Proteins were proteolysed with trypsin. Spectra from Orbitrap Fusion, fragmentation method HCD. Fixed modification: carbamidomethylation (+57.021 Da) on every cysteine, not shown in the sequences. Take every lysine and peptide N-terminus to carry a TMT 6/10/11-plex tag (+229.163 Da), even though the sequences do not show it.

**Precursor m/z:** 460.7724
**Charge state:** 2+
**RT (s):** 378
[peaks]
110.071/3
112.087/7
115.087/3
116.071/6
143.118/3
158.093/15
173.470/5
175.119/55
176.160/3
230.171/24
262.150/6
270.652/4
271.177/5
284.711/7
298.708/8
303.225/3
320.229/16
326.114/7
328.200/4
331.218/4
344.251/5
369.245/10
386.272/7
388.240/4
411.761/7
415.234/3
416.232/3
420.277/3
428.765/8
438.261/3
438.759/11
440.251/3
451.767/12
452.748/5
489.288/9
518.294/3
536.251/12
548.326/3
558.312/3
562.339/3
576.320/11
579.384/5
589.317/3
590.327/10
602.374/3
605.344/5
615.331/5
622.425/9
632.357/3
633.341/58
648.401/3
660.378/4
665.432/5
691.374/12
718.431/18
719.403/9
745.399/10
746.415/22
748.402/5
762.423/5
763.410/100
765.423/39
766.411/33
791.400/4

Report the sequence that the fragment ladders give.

The precursor ion (m/z 460.7724, charge 2+) has a neutral mass of 919.530 Da.

Reading from the N-terminal end, the b series starts at a proton (1.007):
b1 331.218: +330.211 = T with the terminal +229.16
b2 388.240: +57.022 = G
b3 489.288: +101.048 = T
b4 576.320: +87.032 = S
b5 633.341: +57.021 = G
From: last b ion; to: whole peptide (MH+ - H2O); difference: 269.19 = a mass that would fit L/I + R

From these steps alone: TGTSG[269.19 Da].

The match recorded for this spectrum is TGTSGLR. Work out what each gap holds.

269.19 Da is LR, whose residues add up to 269.185.
The whole peptide comes to 919.529 Da, against 919.530 measured.

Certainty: 99%
Fragment ions: 112.087 = imm(R-NH3), 158.093 = y1-NH3, 175.119 = y1, 230.171 = intact tag, 271.177 = y2-NH3, 303.225 = a1, 328.200 = y3-NH3, 331.218 = b1, 388.240 = b2, 415.234 = y4-NH3, 451.767 = precursor-H2O²⁺, 489.288 = b3, 548.326 = a4, 558.312 = b4-H2O, 576.320 = b4, 590.327 = y6, 605.344 = a5, 615.331 = b5-H2O, 633.341 = b5